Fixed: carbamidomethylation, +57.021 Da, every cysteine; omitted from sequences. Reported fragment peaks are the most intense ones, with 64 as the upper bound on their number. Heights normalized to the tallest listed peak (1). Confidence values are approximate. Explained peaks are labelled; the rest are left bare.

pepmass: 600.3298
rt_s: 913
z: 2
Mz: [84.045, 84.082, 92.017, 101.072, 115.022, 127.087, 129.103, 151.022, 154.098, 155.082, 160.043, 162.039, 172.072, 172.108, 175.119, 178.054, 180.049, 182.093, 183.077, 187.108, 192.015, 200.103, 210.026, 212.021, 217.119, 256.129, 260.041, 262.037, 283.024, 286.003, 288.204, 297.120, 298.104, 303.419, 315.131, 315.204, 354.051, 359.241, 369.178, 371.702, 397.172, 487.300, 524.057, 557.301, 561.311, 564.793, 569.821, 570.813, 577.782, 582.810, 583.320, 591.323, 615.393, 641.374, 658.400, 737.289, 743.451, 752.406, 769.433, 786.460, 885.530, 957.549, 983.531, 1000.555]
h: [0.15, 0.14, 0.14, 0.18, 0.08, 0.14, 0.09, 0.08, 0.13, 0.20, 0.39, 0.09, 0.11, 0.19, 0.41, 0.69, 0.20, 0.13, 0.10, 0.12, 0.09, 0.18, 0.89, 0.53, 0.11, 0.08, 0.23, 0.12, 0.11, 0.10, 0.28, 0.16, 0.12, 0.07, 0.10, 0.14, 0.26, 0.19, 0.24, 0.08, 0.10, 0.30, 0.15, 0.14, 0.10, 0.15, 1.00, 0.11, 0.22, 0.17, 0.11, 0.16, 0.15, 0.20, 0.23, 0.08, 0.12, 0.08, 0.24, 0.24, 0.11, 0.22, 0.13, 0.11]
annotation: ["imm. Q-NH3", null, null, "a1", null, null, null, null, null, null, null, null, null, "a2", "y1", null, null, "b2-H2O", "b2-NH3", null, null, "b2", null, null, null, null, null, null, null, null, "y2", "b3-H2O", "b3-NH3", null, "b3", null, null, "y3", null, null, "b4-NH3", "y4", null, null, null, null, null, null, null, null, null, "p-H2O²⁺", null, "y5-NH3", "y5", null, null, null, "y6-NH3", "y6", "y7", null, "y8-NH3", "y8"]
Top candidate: QADVQK(carb)QALR, 90%
Precursor mass error: +2.7 ppm; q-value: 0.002; Protein match: Putative Outer membrane efflux protein (NITINOP_0490, A0A0S4KQM6); Position in protein: 227-236; Protein's organism: Candidatus Nitrospira; Neutral mass: 1198.645 Da; Order not fixed by the main ion series: Q1-A2

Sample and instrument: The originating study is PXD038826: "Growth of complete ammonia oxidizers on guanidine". The sample analysed here came from Candidatus Nitrospira inopinata. The protease used was trypsin. Peptides were fragmented with HCD and the spectra were recorded on Q Exactive HF.